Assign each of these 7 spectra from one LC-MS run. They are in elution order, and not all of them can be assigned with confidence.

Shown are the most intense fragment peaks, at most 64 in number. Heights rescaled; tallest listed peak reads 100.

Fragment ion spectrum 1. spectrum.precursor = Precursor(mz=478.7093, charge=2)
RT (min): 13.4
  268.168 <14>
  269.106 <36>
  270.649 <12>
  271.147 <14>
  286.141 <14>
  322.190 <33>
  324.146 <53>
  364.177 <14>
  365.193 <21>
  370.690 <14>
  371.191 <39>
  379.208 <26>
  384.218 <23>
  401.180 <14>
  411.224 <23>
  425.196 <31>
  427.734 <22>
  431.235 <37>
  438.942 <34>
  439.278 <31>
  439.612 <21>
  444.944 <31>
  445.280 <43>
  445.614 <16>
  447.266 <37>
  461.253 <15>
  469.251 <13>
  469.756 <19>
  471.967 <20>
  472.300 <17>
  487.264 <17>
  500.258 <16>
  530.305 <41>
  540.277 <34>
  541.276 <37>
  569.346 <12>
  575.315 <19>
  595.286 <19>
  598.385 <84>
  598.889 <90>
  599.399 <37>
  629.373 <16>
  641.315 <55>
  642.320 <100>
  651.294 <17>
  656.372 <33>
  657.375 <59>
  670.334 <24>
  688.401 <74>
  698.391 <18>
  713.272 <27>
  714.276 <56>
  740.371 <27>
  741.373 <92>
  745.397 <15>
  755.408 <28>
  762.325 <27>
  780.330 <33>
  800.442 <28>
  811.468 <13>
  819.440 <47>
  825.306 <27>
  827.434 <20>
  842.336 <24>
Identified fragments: b2+ (324.146); b3+ (425.196); b5+ (651.294); b6+ (780.330); b6-H2O+ (762.325)
Rank 1: WHTPEETG (35%)
Neutral mass: 955.404 Da

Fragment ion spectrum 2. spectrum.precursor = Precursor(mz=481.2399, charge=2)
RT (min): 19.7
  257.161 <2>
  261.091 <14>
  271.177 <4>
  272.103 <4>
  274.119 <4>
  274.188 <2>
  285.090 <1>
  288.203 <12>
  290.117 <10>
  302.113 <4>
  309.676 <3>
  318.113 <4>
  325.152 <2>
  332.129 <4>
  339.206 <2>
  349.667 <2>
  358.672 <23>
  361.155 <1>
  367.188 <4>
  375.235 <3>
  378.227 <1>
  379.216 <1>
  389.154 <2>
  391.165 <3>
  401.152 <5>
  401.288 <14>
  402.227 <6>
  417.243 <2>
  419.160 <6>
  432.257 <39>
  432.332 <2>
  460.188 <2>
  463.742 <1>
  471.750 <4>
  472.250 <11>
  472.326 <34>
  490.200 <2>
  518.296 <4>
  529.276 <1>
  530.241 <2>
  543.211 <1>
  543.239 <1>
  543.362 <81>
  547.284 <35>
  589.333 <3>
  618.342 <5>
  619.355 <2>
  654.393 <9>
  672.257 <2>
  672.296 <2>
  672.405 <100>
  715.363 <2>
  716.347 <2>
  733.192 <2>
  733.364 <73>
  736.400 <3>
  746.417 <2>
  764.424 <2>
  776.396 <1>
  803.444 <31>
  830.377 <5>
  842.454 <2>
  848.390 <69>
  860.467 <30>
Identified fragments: y2+ (274.188); y3+ (375.235); y4+ (432.257); y5+ (547.284); y6+ (733.364); y6++ (367.188); y7+ (848.390); y2-NH3+ (257.161); y5-H2O+ (529.276); y6-NH3++ (358.672); y7-H2O+ (830.377)
Rank 1: IDWDGTVR (99%)
Formula: C42H64N12O14 | Share of listed intensity explained: 36% | Neutral mass: 960.465 Da | Cleavage: one end was not made by the enzyme

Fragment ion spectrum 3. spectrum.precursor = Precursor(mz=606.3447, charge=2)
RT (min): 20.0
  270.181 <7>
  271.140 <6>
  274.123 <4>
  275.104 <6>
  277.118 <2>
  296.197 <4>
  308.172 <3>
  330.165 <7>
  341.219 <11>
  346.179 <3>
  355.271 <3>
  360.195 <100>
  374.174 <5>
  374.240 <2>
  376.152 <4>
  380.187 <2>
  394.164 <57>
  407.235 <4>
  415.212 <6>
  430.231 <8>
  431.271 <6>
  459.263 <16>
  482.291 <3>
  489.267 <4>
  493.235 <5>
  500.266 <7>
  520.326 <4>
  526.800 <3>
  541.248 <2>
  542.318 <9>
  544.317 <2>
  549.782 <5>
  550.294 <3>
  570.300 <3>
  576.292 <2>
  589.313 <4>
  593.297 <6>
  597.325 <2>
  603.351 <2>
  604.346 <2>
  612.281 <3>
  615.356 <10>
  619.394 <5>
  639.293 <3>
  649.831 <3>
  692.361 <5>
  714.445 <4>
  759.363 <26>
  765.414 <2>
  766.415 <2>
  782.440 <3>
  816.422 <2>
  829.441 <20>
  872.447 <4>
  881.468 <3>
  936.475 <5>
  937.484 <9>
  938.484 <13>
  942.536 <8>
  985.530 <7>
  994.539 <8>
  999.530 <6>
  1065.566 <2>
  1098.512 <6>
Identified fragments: y4+ (430.231); y5+ (593.297); y6+ (692.361); y7++ (415.212); y9+ (999.530); y9++ (500.266); b3+ (270.181); b5+ (520.326); b6+ (619.394); b9+ (994.539); b10+ (1065.566)
Rank 1: LVGLHVYPDAK (90%)
Formula: C57H90N14O15 | Share of listed intensity explained: 13% | Protein match: L-glutamate gamma-semialdehyde dehydrogenase (pruA, Q1CZZ5) | Neutral mass: 1210.675 Da | Cleavage: one end was not made by the enzyme

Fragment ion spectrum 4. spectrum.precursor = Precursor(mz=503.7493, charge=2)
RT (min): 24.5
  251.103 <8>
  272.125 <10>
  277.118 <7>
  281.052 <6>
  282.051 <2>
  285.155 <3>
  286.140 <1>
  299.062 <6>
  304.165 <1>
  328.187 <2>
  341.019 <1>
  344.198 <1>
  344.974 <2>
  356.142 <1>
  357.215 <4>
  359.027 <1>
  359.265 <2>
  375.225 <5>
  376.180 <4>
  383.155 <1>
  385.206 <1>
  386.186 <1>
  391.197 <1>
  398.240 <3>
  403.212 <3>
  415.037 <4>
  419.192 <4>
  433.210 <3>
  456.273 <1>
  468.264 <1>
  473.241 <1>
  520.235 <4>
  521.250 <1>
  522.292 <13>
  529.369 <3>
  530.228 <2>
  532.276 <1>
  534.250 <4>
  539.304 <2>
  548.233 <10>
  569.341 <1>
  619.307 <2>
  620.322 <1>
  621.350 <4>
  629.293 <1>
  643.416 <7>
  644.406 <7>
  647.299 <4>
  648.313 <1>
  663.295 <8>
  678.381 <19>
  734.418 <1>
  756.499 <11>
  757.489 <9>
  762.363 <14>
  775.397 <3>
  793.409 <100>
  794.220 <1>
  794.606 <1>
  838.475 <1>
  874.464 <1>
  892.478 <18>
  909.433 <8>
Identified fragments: y3+ (403.212); y4+ (534.250); y5+ (663.295); y6+ (762.363); y7+ (909.433); b3+ (344.198); b4+ (473.241); y3-NH3+ (386.186)
Rank 1: PFVEMPMR (80%)
Neutral mass: 1005.484 Da

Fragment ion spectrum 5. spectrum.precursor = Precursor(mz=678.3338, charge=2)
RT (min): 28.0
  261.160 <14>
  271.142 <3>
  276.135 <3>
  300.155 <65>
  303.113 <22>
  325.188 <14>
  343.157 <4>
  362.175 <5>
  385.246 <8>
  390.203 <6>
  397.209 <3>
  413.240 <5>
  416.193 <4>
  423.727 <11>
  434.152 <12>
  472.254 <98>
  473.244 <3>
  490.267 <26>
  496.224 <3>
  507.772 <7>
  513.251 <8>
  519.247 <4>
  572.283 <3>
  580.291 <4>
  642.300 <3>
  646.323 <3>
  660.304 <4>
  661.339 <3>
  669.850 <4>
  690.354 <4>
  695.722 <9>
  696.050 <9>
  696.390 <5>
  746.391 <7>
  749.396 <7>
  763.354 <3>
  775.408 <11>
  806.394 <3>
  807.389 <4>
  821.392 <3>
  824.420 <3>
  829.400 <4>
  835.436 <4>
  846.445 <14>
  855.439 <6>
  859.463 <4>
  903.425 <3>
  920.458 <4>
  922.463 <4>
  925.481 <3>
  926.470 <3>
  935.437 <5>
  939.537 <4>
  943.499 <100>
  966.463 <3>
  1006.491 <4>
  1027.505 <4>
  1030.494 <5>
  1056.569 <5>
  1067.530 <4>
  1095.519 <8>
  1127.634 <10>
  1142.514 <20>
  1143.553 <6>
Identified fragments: y8+ (835.436); y9+ (966.463); y10+ (1095.519); b2+ (261.160); b3+ (390.203); b7+ (821.392); b8+ (920.458); b9+ (1067.530); y3-H2O+ (271.142); b8-NH3+ (903.425)
Rank 1: FIEMGKDVFQAA (80%)
Neutral mass: 1354.653 Da

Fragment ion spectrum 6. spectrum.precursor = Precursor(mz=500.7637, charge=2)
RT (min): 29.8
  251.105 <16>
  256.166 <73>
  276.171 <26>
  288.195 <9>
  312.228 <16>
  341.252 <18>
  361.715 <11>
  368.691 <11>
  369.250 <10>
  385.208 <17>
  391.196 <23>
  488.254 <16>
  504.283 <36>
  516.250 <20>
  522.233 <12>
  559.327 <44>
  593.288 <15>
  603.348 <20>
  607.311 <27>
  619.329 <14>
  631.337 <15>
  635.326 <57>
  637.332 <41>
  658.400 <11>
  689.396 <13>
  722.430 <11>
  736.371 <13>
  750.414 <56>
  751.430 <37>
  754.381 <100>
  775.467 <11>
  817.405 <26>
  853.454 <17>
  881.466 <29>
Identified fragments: y2+ (251.105); y5+ (607.311); y6+ (754.381); y7+ (853.454); b5+ (637.332); b6+ (750.414); b7+ (881.466); y6-H2O+ (736.371); y6-H2O++ (368.691); b5-H2O+ (619.329); int. FKD (391.196); int. KDLM (488.254); int. FKDL (504.283)
Rank 1: FVFKDLMT (99%)
Formula: C48H73N9O12S | Share of listed intensity explained: 46% | Protein match: PrkA protein (prkA, Q1D060) | Neutral mass: 999.513 Da | Cleavage: one end was not made by the enzyme

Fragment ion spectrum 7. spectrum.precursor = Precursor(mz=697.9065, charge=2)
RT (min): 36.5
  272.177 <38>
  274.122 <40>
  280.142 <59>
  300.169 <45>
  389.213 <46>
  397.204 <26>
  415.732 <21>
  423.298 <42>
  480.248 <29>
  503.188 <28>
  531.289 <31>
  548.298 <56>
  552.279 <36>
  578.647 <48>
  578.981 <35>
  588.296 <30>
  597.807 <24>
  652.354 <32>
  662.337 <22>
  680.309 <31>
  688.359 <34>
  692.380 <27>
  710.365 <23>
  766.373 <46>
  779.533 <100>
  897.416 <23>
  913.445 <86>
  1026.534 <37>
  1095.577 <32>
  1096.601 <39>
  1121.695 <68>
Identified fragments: y7+ (779.533); y10+ (1121.695); b2+ (274.122); b4+ (503.188)
Rank 1: C(cam)IDNLPVLLLPK (55%)
Neutral mass: 1393.798 Da

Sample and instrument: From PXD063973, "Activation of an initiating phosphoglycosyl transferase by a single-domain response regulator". The sample material stems from Myxococcus xanthus DK 1622. Conditions of this sample: strain: DK1622 background; material: cells. The proteins underwent trypsin digestion. Spectra were acquired by HCD fragmentation; the instrument was Orbitrap Exploris 480.